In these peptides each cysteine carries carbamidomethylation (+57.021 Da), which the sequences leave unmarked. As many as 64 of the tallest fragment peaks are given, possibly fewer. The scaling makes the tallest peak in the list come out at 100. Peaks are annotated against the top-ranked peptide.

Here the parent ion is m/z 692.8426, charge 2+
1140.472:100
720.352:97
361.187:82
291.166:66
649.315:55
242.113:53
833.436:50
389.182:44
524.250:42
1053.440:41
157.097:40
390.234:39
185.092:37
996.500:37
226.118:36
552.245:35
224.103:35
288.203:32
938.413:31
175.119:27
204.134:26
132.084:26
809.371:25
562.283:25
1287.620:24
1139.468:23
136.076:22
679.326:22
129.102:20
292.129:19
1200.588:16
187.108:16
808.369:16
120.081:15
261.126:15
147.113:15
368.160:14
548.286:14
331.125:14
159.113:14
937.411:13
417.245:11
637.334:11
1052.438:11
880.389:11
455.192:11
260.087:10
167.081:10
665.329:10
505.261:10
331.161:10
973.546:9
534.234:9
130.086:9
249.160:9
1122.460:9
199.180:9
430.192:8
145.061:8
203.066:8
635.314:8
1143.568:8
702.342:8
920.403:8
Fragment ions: 720.352 -> y8, 361.187 -> a4, 291.166 -> y3, 649.315 -> y7, 242.113 -> b3, 833.436 -> y9, 389.182 -> b4, 524.250 -> a5, 157.097 -> a2, 390.234 -> y4, 185.092 -> b2, 996.500 -> y10, 552.245 -> b5, 224.103 -> b3-H2O, 204.134 -> y2, 562.283 -> y6, 1287.620 -> y13, 136.076 -> imm. Y, 129.102 -> y1-H2O, 292.129 -> SGF internal, 1200.588 -> y12, 187.108 -> y2-NH3, 120.081 -> imm. F, 147.113 -> y1, 368.160 -> GFY internal, 331.125 -> ASGD internal, 637.334 -> a6, 455.192 -> SGFY internal, 260.087 -> SGD internal, 167.081 -> b2-H2O, 665.329 -> b6, 505.261 -> y5, 534.234 -> b5-H2O, 130.086 -> y1-NH3, 145.061 -> SG internal, 635.314 -> y13-H2O^2, 1143.568 -> y11, 702.342 -> y8-H2O
ID: PSGFYIASGDVSGK (almost certain, 99%)
Modifications: none
Molecular formula: C62H93N15O21
Calculated monoisotopic mass: 1383.6670 Da
Error: +2.6 ppm
Matched intensity: 66%
Bond coverage: 13 of 13
Protein: WD repeat-containing protein 1 (WDR1, O75083)
Protein positions: 68-81
Protein's organism: Homo sapiens

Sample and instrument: The sample was prepared from Homo sapiens. The sample: clinical group: histologically normal; time: adult; material: CD8+ T cells; extract: basic reversed-phase peptide fractionation; method: basic reversed-phase fractionation, LTQ Orbitrap Elite; fraction: 16. How were the ions fragmented? By HCD.